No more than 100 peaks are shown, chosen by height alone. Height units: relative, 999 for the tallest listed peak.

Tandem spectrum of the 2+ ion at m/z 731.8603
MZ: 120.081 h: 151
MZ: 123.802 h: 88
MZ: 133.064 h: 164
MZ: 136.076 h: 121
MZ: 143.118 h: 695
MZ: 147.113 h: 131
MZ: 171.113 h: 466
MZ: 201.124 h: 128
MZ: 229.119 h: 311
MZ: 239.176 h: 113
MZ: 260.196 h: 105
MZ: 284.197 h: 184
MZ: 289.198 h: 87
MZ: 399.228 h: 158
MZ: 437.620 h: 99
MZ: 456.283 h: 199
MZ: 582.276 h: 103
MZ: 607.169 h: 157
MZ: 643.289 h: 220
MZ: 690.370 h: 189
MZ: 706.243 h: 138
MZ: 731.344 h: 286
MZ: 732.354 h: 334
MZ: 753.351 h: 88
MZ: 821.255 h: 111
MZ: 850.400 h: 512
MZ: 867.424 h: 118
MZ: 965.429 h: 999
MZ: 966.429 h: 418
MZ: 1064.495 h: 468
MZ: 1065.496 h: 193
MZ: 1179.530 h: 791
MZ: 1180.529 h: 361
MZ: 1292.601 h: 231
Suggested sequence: GLLDVDC(cam)SEDVIK (very strong)
Elemental formula: C61H103N15O24S
Precursor mass error: +2.7 ppm
Bond coverage: 8 of 12
Specificity: one end was not made by the enzyme
Residues the ladder does not order: G1-L2, S8-V11
Peak labels: 147.113: y1 | 260.196: y2 | 690.370: y6 | 850.400: y7 | 965.429: y8 | 1064.495: y9 | 1179.530: y10 | 1292.601: y11 | 171.113: b2 | 284.197: b3 | 399.228: b4 | 456.283: y4-H2O | 143.118: a2 | 201.124: internal-LD-CO | 229.119: internal-LD | 966.429: y8 M+1 | 1065.496: y9 M+1 | 1180.529: y10 M+1

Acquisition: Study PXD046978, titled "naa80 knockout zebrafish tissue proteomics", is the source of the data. Sample from Danio rerio. The digest was prepared with trypsin. MS2 spectra: HCD, acquired on Orbitrap Exploris 480.